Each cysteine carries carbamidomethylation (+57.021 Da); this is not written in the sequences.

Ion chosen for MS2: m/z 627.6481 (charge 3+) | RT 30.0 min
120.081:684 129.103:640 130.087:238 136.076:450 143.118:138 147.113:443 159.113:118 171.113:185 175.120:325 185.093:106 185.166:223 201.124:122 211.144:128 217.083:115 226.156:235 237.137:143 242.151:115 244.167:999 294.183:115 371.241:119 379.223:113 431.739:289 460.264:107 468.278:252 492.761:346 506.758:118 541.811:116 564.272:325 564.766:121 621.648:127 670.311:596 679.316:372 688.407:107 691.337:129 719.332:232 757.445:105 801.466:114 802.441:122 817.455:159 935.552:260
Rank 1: VNGEVVQSSNTNQMVFK (prob. 60%); or something else (prob. 40%)
Precursor neutral mass: 1879.922 Da
Fragment assignments: 147.113 (y1) | 294.183 (y2) | 129.103 (y1-H2O) | 130.087 (y1-NH3) | 621.648 (p-H2O^3+) | 120.081 (imm F)

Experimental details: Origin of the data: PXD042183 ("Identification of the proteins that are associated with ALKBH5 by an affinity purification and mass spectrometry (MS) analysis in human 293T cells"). Species of origin: Homo sapiens. The sample: strain: HEK293T; material: nuclear extract; genotype: overexpression of HA-tagged ALKBH5; treatment: anti-HA affinity purification (bait HA-ALKBH5); medium: DMEM with 10% fetal bovine serum; extract: anti-HA immunoprecipitate, in-gel. The sample was digested using trypsin. Acquisition details: instrument Q Exactive, fragmentation HCD.